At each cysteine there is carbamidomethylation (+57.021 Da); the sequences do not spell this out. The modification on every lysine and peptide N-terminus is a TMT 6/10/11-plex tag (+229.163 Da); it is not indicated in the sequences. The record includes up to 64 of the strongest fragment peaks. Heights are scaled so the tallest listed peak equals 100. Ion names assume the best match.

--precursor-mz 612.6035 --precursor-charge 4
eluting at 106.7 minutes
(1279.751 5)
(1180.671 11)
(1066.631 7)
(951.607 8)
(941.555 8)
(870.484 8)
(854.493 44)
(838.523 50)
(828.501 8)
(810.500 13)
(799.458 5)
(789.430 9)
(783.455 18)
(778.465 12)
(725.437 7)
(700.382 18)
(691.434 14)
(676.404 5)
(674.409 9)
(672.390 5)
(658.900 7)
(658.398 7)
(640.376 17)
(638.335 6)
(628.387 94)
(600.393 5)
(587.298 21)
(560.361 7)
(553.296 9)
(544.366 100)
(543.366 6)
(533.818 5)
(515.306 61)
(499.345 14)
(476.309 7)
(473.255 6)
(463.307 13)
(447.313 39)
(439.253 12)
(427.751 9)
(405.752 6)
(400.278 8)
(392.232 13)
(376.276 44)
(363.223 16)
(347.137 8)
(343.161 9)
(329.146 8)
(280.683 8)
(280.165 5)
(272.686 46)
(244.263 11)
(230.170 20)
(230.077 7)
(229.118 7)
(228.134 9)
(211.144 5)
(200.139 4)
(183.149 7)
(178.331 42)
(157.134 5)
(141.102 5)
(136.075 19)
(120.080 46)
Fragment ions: 120.080 immonium F | 136.075 immonium Y | 183.149 int. IP-CO | 200.139 int. IN-CO | 211.144 int. IP | 228.134 int. IN | 229.118 int. LD | 230.077 int. DN | 230.170 cleaved tag | 272.686 y_3 2+ | 329.146 int. DNV | 343.161 int. LDN | 376.276 y_1 | 400.278 b_2 | 439.253 int. LDIP | 447.313 y_2 | 515.306 b_3 | 544.366 y_3 | 553.296 int. PLLDN | 600.393 a_4 | 628.387 b_4 | 674.409 y_4-NH3 | 691.434 y_4 | 725.437 b_5 | 778.465 y_5 | 838.523 b_6 | 951.607 b_7 | 1066.631 b_8 | 1180.671 b_9 | 1279.751 b_10
Top hit: GLDIPLLDNVINYSFPAK
Estimated confidence: 99%
Alternative assignments: none close
PTMs: only the fixed ones; Molecular formula: C109[13C]8H185N23[15N]2O31; Calculated monoisotopic mass: 2446.3877 Da; Error: -1.2 ppm; Bond coverage: 14 of 17; Source protein: ATP-dependent RNA helicase DDX54 (DDX54, Q8TDD1); Location: 401-418; Residues whose order the peaks leave open: G1-L2, I11-Y13

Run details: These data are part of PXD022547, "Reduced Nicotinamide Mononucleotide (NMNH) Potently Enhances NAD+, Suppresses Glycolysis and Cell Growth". This sample is of Homo sapiens origin. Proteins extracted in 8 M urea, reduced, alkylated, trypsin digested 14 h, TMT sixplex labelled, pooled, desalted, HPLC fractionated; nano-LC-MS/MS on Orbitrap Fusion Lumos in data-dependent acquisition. Conditions of this sample: material: cultured cells. The peptides come from proteins digested with trypsin. Which instrument and fragmentation? Orbitrap Fusion Lumos and HCD.